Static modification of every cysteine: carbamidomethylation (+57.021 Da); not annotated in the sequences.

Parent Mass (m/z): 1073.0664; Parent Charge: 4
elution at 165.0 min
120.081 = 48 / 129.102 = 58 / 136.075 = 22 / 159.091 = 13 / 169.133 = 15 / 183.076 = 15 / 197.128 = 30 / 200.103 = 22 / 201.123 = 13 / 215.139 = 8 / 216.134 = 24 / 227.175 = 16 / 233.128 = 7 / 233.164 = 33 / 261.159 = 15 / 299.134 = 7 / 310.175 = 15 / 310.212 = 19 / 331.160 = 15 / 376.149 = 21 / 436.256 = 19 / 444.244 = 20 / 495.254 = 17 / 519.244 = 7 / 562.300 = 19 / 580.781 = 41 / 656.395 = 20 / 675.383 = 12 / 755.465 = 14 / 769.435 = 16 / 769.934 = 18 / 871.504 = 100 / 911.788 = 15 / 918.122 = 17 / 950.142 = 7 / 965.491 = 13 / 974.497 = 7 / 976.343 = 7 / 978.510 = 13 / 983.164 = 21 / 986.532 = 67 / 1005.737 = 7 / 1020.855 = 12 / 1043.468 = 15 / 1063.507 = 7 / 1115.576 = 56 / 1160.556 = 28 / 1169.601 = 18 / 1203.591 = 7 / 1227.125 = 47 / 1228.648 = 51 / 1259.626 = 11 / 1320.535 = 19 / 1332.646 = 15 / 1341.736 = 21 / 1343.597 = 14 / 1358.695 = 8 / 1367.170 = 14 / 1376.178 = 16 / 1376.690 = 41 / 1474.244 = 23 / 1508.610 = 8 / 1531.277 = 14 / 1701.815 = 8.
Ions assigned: 562.300: y(5); 675.383: y(6); 871.504: y(8); 436.256: y(8) 2+; 986.532: y(9); 1115.576: y(10); 1228.648: y(11); 1341.736: y(12); 769.435: y(14) 2+; 216.134: b(2); 331.160: b(3); 444.244: b(4); 656.395: b(6); 755.465: b(7); 978.510: b(18) 2+; 1169.601: b(21) 2+; 1227.125: b(22) 2+; 1376.178: b(25) 2+; 950.142: b(26) 3+; 1474.244: b(27) 2+; 983.164: b(27) 3+; 1020.855: b(28) 3+; 129.102: y(1)-H2O; 201.123: y(2)-NH3; 1367.170: b(25)-H2O 2+; 169.133: int. PV-CO; 197.128: int. PV; 227.175: int. LL; 299.134: int. PNS; 310.212: int. PVL; 495.254: int. PNSPV; 136.075: Imm-Y; 159.091: Imm-W; 769.934: y(14) 2+ 13C; 1376.690: b(25) 2+ 13C
Best candidate: SKDIVLVAYSALGSHREEPWVDPNSPVLLEDPVLCALAK as its M+1 isotope
Est. probability: 0.90
Modified residues: only the fixed ones | Molecular formula: C193H307N49O59S | Monoisotopic mass: 4287.2249 Da | Matched intensity: 66% | Order taken from the database: S1-K2, V5-L6, A8-E18, P19-V21, P23-S25, P32-V33, C35-K39

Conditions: The specimen is from Homo sapiens. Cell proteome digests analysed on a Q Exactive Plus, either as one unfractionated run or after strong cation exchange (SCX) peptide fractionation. The protease used was trypsin. Spectra were acquired by HCD fragmentation.